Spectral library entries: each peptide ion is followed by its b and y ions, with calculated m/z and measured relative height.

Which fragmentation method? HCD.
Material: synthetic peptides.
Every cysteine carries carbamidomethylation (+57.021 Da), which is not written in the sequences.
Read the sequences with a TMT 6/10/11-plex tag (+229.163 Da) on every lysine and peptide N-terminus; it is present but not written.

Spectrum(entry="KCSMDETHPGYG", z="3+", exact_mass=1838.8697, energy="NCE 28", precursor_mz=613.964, peak_mz=[239.103, 294.218, 296.124, 393.177, 417.749, 540.783, 605.304, 631.283, 655.828, 724.357, 760.326, 1310.648], rel_int=[12, 1, 5, 100, 1, 15, 18, 3, 28, 75, 1, 3], annotation=["y2", "b1 2+", "y3", "y4", "b3 2+", "b5 2+", "b6 2+", "y6", "b7 2+", "b8 2+", "y7", "b7"])

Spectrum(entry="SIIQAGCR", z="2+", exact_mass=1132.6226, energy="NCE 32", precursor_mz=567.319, peak_mz=[175.119, 317.202, 392.171, 430.286, 463.208, 543.370, 591.267, 671.429, 704.351, 742.466, 799.488, 817.435, 959.518], rel_int=[100, 33, 8, 52, 14, 40, 18, 56, 38, 36, 38, 37, 37], annotation=["y1", "b1", "y3", "b2", "y4", "b3", "y5", "b4", "y6", "b5", "b6", "y7", "b7"])

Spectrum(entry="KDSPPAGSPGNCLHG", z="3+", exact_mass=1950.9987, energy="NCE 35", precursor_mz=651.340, peak_mz=[213.098, 294.218, 326.182, 351.731, 377.669, 395.247, 443.774, 486.213, 492.300, 527.818, 556.329, 582.267, 599.845, 657.277, 676.882, 702.455, 733.904, 754.330, 789.487, 813.919, 841.362, 870.461, 969.421, 1066.474, 1111.651, 1163.526, 1198.683, 1250.558], rel_int=[100, 3, 8, 87, 3, 28, 12, 7, 6, 19, 28, 6, 91, 3, 32, 24, 52, 19, 17, 39, 4, 16, 5, 10, 6, 9, 24, 7], annotation=["y2", "b1 2+", "y3", "b2 2+", "y7 2+", "b3 2+", "b4 2+", "y4", "b5 2+", "b6 2+", "b7 2+", "y12 2+", "b8 2+", "y6", "b10 2+", "b2", "b11 2+", "y7", "b3", "b12 2+", "y8", "b13 2+", "y10", "y11", "b7", "y12", "b8", "y13"])

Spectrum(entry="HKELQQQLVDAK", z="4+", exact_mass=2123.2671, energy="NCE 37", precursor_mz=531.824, peak_mz=[184.118, 285.181, 322.876, 362.747, 365.562, 367.229, 376.276, 408.248, 427.268, 447.313, 450.935, 483.810, 488.629, 547.840, 562.340, 611.869, 661.408, 675.898, 732.440, 774.492, 839.488, 966.614, 1094.672], rel_int=[1, 5, 8, 8, 25, 3, 28, 25, 39, 63, 15, 51, 6, 95, 100, 78, 54, 94, 12, 13, 1, 1, 2], annotation=["b1 2+", "b3 3+", "b4 3+", "b2 2+", "b5 3+", "b1", "y1", "b6 3+", "b3 2+", "y2", "b7 3+", "b4 2+", "b8 3+", "b5 2+", "y3", "b6 2+", "y4", "b7 2+", "b8 2+", "y5", "b10 2+", "b4", "b5"])

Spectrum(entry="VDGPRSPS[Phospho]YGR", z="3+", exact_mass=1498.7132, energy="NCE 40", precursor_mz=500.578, peak_mz=[175.119, 232.140, 329.239, 330.131, 377.724, 395.204, 421.240, 444.266, 469.766, 501.287, 598.340, 1056.462], rel_int=[37, 4, 13, 1, 17, 9, 6, 100, 2, 46, 1, 2], annotation=["y1", "y2", "b1", "y5 2+", "b5 2+", "y3", "b6 2+", "b2", "b7 2+", "b3", "b4", "y9"])

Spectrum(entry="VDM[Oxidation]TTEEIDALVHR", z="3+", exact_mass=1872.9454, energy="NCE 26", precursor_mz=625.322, peak_mz=[175.119, 262.669, 298.187, 312.178, 329.239, 355.701, 411.246, 412.243, 444.266, 476.764, 524.330, 541.285, 591.301, 591.809, 595.367, 642.333, 692.349, 710.394, 715.851, 793.396, 823.478, 850.424, 922.439, 952.521, 1051.482, 1081.564, 1164.566, 1182.611, 1279.593, 1350.630], rel_int=[21, 3, 14, 21, 2, 10, 31, 22, 6, 10, 26, 8, 12, 5, 35, 1, 25, 100, 1, 25, 35, 5, 32, 26, 42, 18, 3, 2, 4, 2], annotation=["y1", "y4 2+", "y5 2+", "y2", "b1", "y6 2+", "y3", "y7 2+", "b2", "y8 2+", "y4", "y9 2+", "b3", "y10 2+", "y5", "y11 2+", "b4", "y6", "y12 2+", "b5", "y7", "b13 2+", "b6", "y8", "b7", "y9", "b8", "y10", "b9", "b10"])

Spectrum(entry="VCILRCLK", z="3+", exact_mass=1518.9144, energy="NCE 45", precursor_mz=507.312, peak_mz=[329.239, 376.276, 403.249, 436.273, 459.791, 489.269, 489.360, 516.288, 516.333, 572.830, 596.349, 602.353, 649.390, 715.437, 805.492, 871.539, 1144.653], rel_int=[47, 63, 2, 11, 2, 100, 30, 2, 2, 1, 8, 44, 35, 16, 1, 1, 1], annotation=["b1", "y1", "y4 2+", "b5 2+", "y5 2+", "b2", "y2", "b6 2+", "y6 2+", "b7 2+", "y7 2+", "b3", "y3", "b4", "y4", "b5", "b7"])

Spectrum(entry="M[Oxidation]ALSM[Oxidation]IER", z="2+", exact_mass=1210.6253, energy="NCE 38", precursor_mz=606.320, peak_mz=[175.119, 304.162, 377.206, 417.246, 448.243, 561.327, 564.281, 648.359, 651.313, 764.397, 795.394, 835.434, 908.478, 1037.521], rel_int=[100, 6, 11, 6, 9, 17, 2, 7, 3, 3, 8, 10, 3, 2], annotation=["y1", "y2", "b1", "y3", "b2", "b3", "y4", "b4", "y5", "y6", "b5", "y7", "b6", "b7"])

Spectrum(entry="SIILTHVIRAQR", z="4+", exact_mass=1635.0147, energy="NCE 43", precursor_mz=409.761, peak_mz=[175.119, 293.847, 303.178, 317.202, 322.204, 371.738, 374.215, 430.286, 440.267, 490.791, 530.316, 543.370, 547.333, 643.400, 656.454, 742.468], rel_int=[24, 5, 3, 91, 7, 23, 11, 100, 19, 15, 1, 31, 8, 2, 4, 2], annotation=["y1", "y7 3+", "y2", "b1", "y5 2+", "y6 2+", "y3", "b2", "y7 2+", "y8 2+", "y4", "b3", "y9 2+", "y5", "b4", "y6"])

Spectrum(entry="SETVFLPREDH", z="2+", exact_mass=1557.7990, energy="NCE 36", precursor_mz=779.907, peak_mz=[156.077, 271.104, 317.202, 400.146, 446.245, 547.292, 580.337, 644.859, 646.361, 653.300, 702.372, 793.429, 906.513, 913.453, 1003.566, 1012.521, 1113.569, 1242.611], rel_int=[16, 6, 10, 3, 18, 18, 13, 7, 31, 6, 100, 40, 28, 6, 1, 4, 6, 3], annotation=["y1", "y2", "b1", "y3", "b2", "b3", "b8 2+", "b9 2+", "b4", "y5", "b10 2+", "b5", "b6", "y7", "b7", "y8", "y9", "y10"])